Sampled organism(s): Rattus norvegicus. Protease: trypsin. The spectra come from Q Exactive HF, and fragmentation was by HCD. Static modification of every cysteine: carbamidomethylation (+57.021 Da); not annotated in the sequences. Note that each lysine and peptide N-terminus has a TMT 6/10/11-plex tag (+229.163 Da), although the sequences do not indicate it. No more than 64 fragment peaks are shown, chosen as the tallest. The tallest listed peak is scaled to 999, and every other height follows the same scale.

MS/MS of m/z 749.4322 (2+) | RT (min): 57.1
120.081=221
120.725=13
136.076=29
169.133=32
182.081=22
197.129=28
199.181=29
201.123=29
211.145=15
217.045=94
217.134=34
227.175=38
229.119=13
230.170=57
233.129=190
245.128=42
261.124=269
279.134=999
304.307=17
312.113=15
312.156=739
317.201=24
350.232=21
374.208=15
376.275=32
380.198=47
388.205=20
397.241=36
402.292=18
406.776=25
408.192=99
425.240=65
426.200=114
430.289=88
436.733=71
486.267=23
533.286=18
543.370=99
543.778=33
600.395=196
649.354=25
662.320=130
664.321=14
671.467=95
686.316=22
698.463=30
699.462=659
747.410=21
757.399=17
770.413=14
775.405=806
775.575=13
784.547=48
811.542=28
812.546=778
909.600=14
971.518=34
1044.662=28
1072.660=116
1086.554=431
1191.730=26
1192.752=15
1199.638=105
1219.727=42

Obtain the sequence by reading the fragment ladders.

With m/z 749.4322 and charge 2+, the precursor has a neutral mass of 1496.850 Da.

y series read C-terminus first; origin at water plus a proton (19.018):
y1 182.081: +163.063 = Y
y2 279.134: +97.053 = P
y3 426.200: +147.066 = F
y5 686.316: +260.116 = a gap consistent with L/I + M(+15.99), or P + Y
Intact peptide (MH+) less the final y ion: 811.54 = an unresolved gap

Beginning at a proton (1.007), read the b ions from the N-terminus:
b1 317.201: +316.194 = S with the terminal +229.16
b2 430.289: +113.088 = L/I
b3 543.370: +113.081 = L/I
b4 600.395: +57.025 = G
b5 699.462: +99.067 = V
b6 812.546: +113.084 = L/I
b7 909.600: +97.054 = P
b8 1072.660: +163.060 = Y
b9 1219.727: +147.067 = F
Gap between the last b ion and the whole peptide (MH+, less water): 260.12 = a gap consistent with L/I + M(+15.99), or P + Y

Matched peptide: SIIGVIPYFPY. Calculated mass: 1496.848 Da. Note that the steps do not separate L from I.

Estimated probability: 99%
Ion assignments: {"y2": 279.134, "b6": 812.546, "b5": 699.462, "y2-H2O": 261.124, "immonium F": 120.081, "b4": 600.395, "b8": 1072.660, "y3": 426.200, "b3": 543.370, "y3-H2O": 408.192, "a5": 671.467, "b2": 430.289, "intact tag": 230.170, "a6": 784.547, "internal-FP": 245.128, "b9": 1219.727, "internal-II": 227.175, "internal-FP-CO": 217.134, "immonium Y": 136.076, "internal-II-CO": 199.181, "a8": 1044.662, "a9": 1191.730, "b1": 317.201, "y1": 182.081, "y5": 686.316, "a2": 402.292, "internal-IPY": 374.208, "internal-IP": 211.145, "b7": 909.600}